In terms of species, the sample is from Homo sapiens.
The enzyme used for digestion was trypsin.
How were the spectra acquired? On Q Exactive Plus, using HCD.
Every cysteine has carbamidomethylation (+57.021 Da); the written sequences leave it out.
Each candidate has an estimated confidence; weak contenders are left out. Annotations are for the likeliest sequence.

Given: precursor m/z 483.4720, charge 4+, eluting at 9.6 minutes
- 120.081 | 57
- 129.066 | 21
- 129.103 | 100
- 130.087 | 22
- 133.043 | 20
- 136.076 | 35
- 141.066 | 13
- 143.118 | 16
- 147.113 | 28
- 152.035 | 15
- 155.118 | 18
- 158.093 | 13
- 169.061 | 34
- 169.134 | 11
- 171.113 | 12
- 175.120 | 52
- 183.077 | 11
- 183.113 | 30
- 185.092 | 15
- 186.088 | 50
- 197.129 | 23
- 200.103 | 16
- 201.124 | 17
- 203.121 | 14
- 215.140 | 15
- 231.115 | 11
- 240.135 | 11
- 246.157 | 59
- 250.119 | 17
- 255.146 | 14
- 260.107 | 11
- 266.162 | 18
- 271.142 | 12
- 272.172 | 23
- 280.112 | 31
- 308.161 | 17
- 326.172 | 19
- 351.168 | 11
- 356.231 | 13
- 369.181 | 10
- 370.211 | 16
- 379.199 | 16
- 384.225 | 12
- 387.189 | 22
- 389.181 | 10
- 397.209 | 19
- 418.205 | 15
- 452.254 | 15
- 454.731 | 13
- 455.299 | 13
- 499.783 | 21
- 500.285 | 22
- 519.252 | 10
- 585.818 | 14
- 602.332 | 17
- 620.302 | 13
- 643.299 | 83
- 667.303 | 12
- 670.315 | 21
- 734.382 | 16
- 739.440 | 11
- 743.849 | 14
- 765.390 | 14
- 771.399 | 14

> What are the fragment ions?
  175.120 y1 +R
  272.172 y2 +P
  643.299 y5 +PCN
  771.399 y6 +K
  454.731 y7++ +H
  418.205 y10+++ +TQD
  670.315 y11++ +S
  743.849 y12++ +F
  186.088 b2 +GQ
  255.146 y2-NH3
  169.061 b2-NH3
  158.093 a2
  120.081 imm F
  133.043 imm C(cam)

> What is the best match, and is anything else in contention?
GQVCFSTQDHKPCNPR (99%)

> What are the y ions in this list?
y1, y2, y5, y6, y7, y10, y11 and y12.

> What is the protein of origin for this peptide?
Protein phosphatase 1B (PPM1B, O75688), residues 160 to 175.

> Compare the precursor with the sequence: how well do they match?
The deviation from the calculated m/z of 483.4716 is +0.8 ppm.

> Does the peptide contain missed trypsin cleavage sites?
Missed cleavages: none.